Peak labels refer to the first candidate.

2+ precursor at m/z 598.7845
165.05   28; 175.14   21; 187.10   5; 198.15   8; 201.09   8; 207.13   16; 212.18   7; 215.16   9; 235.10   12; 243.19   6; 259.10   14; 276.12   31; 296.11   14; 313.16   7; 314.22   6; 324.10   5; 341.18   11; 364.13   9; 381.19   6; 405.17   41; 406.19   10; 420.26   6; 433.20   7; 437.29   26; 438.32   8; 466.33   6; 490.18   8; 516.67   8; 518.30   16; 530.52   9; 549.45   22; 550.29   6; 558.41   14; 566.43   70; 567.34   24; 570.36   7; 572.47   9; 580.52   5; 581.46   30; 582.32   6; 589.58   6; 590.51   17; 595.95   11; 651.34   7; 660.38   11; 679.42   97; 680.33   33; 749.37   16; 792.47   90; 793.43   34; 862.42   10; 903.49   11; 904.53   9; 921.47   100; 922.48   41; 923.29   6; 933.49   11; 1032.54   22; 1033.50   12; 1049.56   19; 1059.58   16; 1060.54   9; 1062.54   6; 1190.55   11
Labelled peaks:
175.14 → y1 +R
437.29 → y3 +FD
566.43 → y4 +E
679.42 → y5 +I
792.47 → y6 +I
921.47 → y7 +E
1049.56 → y8 +Q
276.12 → b2 +M[+15.9949]Q
405.17 → b3 +E
518.30 → b4 +I
420.26 → y3-NH3
903.49 → y7-H2O
1032.54 → y8-NH3
259.10 → b2-NH3
490.18 → a4
406.19 → b3 13C
438.32 → y3 13C
567.34 → y4 13C
680.33 → y5 13C
793.43 → y6 13C
922.48 → y7 13C
1033.50 → y8-NH3 13C
Best candidate: M[+15.9949]QEIIEFDR, 0.99
Chemical formula: C51H81N13O18S
Theoretical neutral mass: 1195.5543 Da
Precursor mass error: +0.1 ppm
Intensity explained: 63%
Cleavages seen: 7 of 8
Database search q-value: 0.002
Order not shown by the fragments: F7-D8

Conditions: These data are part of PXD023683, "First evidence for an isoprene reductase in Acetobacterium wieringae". Sample details: organism: enrichment culture (Acetobacterium wieringae and Comamonas sp.); material: cells; medium: H2/bicarbonate minimal medium; treatment: isoprene; time: 10 days. The peptides come from proteins digested with trypsin. Mass spectrometer Orbitrap Fusion Lumos, fragmentation HCD. The fragment scans are low resolution (about ±0.5 m/z).